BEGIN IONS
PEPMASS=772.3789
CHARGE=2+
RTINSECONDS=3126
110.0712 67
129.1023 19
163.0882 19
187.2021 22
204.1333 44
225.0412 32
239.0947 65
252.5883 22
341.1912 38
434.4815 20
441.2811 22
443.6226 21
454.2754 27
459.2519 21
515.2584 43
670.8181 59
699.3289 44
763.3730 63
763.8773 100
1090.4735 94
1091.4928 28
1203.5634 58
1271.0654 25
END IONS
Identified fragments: y2 = 204.1333, y3 = 341.1912, y4 = 454.2754, b4 = 515.2584, b9 = 1090.4735, b10 = 1203.5634, b11++ = 670.8181, b12++ = 699.3289, y1-H2O = 129.1023, prec-H2O++ = 763.3730, prec-NH3++ = 763.8773, imm. H = 110.0712
Leading candidate: RKDDMELSDLHGK
P(correct): 90%
Not ruled out: none found
Mods: none
Elemental formula: C63H106N20O23S
Theoretical neutral mass: 1542.7460 Da
Precursor mass error: -1.8 ppm
Species: Homo sapiens
Precursor neutral mass: 1542.743 Da

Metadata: Organisms in this study: Homo sapiens and Mus musculus. The proteins were cleaved with trypsin. MS used: Q Exactive.